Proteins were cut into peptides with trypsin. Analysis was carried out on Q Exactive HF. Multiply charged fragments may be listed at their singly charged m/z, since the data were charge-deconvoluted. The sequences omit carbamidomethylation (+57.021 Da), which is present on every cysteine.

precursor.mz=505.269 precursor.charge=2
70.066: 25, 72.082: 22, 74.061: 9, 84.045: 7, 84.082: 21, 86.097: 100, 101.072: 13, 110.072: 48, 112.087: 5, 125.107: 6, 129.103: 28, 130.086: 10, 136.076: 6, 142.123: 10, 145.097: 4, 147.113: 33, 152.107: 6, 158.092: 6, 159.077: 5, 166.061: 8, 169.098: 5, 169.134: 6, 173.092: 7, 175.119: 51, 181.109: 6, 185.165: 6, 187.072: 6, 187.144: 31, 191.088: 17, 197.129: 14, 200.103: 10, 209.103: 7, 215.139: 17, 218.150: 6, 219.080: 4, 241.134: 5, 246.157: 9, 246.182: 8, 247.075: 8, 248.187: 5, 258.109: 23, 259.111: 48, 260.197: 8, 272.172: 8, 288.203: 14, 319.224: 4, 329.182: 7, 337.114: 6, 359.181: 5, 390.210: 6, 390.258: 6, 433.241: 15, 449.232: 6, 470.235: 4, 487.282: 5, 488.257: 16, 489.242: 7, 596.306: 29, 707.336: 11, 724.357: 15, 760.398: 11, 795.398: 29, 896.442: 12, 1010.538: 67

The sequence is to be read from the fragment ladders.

The neutral mass of the precursor (m/z 505.269, 2+) is 1008.523 Da.

y-ion series, C-terminus onward, starting at 19.018 (water plus a proton):
y1 147.113: +128.095 = K
y2 218.150: +71.037 = A
y4 433.241: +215.091 = a gap consistent with N + T, or Q + S
y5 596.306: +163.065 = Y
y6 724.357: +128.051 = Q
y7 795.398: +71.041 = A
y8 896.442: +101.044 = T
Last y -> MH+ (whole peptide): 113.09 = L/I

Sequence with mass gaps: LTAQY<gap 215.091>AK. Read L as L or I.

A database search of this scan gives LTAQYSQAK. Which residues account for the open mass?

215.091: SQ, 215.091 by calculation
Calculated mass 1008.524 Da; observed 1008.523 Da.

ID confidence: 99%
Identified fragments: 86.097 = imm(L/I), 147.113 = y1, 187.144 = a2, 795.398 = y7, 596.306 = y5, 129.103 = y1-H2O, 84.082 = imm(K-NH3), 215.139 = b2, 724.357 = y6, 433.241 = y4, 197.129 = b2-H2O, 101.072 = imm(Q), 896.442 = y8, 707.336 = y6-NH3, 130.086 = y1-NH3, 74.061 = imm(T), 329.182 = y3-NH3, 84.045 = imm(Q-NH3), 136.076 = imm(Y), 218.150 = y2